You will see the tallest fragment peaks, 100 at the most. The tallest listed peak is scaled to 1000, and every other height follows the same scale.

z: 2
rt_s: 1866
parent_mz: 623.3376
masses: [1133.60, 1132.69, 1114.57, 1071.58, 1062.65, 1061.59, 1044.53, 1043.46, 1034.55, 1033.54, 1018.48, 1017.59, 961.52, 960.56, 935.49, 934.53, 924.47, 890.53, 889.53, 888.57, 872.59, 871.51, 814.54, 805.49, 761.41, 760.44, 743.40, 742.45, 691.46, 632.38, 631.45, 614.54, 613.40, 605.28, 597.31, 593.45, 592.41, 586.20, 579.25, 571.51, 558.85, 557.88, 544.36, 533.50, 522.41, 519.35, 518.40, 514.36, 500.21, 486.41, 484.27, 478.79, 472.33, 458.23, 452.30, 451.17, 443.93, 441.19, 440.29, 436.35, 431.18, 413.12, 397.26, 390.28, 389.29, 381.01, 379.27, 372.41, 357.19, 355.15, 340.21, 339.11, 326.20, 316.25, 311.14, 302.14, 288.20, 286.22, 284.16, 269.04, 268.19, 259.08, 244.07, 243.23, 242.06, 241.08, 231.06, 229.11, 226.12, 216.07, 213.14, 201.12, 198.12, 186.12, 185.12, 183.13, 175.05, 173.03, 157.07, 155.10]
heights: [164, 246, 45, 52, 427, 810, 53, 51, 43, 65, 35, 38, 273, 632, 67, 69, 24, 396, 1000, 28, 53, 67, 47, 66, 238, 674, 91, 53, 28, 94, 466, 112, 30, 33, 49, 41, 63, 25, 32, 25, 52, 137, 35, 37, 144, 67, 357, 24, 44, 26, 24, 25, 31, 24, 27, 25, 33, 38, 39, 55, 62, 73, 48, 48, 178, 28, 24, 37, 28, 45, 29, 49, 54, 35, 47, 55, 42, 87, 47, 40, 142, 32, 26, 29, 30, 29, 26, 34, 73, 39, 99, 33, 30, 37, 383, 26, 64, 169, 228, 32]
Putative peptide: LATAEEIETIR (0.99)
Mods: none; Precursor error: -0.5 ppm; Intensity explained: 74%; Precursor neutral mass: 1244.661 Da
Matched peaks: 157.07 = y1-H2O or a2, 185.12 = b2, 268.19 = b3-H2O, 286.22 = b3, 288.20 = y2, 357.19 = b4, 389.29 = y3, 390.28 = y3 isotope, 486.41 = b5, 518.40 = y4, 519.35 = y4 isotope, 522.41 = y9-H2O++, 557.88 = y10-H2O++, 597.31 = b6-H2O, 613.40 = y5-H2O, 614.54 = prec-H2O++, 631.45 = y5, 632.38 = y5 isotope, 742.45 = y6-H2O, 743.40 = y6-NH3, 760.44 = y6, 761.41 = y6 isotope, 871.51 = y7-H2O, 889.53 = y7, 890.53 = y7 isotope, 960.56 = y8, 961.52 = y8 isotope, 1044.53 = y9-NH3, 1061.59 = y9, 1062.65 = y9 isotope, 1071.58 = b10, 1114.57 = y10-H2O, 1132.69 = y10, 1133.60 = y10 isotope

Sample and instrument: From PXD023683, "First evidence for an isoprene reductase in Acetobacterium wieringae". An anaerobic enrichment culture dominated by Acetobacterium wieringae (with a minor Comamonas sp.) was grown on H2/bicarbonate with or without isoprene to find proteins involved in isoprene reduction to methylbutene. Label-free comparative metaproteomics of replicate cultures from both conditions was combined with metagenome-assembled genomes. Sample details: organism: enrichment culture (Acetobacterium wieringae and Comamonas sp.); material: cells; medium: H2/bicarbonate minimal medium; treatment: no isoprene; time: 10 days. Peptides were generated by digestion with trypsin. Fragmentation was carried out by HCD, with Orbitrap Fusion Lumos as the instrument. Fragments were measured at unit resolution, so match them within 0.5 m/z.